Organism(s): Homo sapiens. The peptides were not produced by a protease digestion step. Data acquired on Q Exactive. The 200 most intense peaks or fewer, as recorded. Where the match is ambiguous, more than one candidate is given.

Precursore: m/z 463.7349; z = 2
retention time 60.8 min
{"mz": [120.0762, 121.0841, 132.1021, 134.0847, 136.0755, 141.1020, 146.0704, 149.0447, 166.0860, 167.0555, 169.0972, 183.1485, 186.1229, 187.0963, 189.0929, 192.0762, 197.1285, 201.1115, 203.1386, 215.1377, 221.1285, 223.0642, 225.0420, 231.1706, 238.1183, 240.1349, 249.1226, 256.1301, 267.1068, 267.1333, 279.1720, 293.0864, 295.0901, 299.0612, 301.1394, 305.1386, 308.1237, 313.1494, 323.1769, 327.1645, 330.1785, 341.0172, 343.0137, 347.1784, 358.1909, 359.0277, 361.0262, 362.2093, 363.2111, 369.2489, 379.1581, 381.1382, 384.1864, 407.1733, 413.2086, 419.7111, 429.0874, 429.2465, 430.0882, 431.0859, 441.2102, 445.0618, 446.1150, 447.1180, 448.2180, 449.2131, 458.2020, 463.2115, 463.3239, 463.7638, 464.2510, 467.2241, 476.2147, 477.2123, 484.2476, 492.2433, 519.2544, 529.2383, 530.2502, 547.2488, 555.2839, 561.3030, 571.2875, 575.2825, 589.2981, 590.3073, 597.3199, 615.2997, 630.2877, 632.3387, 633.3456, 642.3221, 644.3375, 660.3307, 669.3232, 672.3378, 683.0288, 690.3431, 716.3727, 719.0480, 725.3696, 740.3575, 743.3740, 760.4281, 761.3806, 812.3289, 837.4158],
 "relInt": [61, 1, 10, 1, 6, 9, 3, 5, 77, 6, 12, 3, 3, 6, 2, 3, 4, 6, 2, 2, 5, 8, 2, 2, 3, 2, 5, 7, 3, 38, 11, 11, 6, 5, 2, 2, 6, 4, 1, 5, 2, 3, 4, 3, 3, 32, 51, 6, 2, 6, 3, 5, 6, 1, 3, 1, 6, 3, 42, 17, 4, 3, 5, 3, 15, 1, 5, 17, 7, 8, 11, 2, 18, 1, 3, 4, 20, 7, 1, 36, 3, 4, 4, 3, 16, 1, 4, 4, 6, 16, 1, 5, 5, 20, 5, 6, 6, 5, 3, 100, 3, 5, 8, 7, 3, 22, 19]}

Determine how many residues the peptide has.
Length: 9 residues.

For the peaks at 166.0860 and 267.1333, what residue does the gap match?
The spacing of 101.0473 matches threonine (T), whose residue mass is 101.0477.

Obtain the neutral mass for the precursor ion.
The calculation (m/z − 1.00728) × 2 returns 925.455 Da.

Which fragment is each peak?
166.0860 = y1, 267.1333 = y2, 169.0972 = b2, 240.1349 = b3, 327.1645 = b4, 384.1864 = b5, 547.2488 = b6, 660.3307 = b7, 761.3806 = b8, 249.1226 = y2-H2O, 362.2093 = y3-H2O, 669.3232 = y6-H2O, 740.3575 = y7-H2O, 837.4158 = y8-H2O, 529.2383 = b6-H2O, 642.3221 = b7-H2O, 743.3740 = b8-H2O, 141.1020 = a2, 519.2544 = a6, 632.3387 = a7, 238.1183 = internal-PAS-H2O, 256.1301 = internal-PAS, 308.1237 = internal-SGY, 313.1494 = internal-PASG, 379.1581 = internal-ASGY, 476.2147 = internal-PASGY, 589.2981 = internal-PASGYL, 136.0755 = imm(Y), 363.2111 = y3-H2O iso1, 633.3456 = a7 iso1

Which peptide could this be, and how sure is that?
APASGYLTF (0.99)

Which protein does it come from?
Suppressor APC domain-containing protein 2 (SAPCD2, Q86UD0), residues 76 to 84.

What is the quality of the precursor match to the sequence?
The calculated m/z is 463.7345, so the error is +0.8 ppm.